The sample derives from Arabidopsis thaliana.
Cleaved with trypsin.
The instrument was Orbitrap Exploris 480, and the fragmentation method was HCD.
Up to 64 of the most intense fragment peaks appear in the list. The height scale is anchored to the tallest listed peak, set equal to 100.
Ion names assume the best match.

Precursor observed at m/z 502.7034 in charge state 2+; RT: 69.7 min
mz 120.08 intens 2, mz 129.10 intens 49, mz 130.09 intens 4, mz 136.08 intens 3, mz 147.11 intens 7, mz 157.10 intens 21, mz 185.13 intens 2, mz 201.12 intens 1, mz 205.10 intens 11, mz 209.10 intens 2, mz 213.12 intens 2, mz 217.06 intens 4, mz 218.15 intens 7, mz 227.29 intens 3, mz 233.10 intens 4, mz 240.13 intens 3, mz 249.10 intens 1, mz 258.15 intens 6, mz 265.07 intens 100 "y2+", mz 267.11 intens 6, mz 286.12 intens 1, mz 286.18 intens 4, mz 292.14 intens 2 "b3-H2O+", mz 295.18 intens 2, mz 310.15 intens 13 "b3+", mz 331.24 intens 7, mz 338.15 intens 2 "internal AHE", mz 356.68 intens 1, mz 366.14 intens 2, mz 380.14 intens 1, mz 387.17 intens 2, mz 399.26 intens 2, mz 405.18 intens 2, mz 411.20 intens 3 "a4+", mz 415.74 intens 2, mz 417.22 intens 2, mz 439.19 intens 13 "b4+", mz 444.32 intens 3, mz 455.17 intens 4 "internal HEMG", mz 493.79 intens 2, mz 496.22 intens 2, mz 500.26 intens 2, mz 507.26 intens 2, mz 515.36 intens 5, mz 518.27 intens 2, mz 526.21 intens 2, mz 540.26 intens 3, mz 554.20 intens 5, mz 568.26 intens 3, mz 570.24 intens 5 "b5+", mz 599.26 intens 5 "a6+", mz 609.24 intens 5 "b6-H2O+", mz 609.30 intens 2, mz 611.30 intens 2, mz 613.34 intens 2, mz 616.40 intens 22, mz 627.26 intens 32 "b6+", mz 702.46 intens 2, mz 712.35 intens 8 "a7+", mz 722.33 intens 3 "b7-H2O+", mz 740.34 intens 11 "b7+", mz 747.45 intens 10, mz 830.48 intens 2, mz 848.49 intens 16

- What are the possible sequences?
  TAHEMGIPC[Methylthio]
Confidence: 98%
Competing matches: none close

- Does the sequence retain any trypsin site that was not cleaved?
  No site was missed.

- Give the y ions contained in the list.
  y2.

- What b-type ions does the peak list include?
  b3, b4, b5, b6 and b7.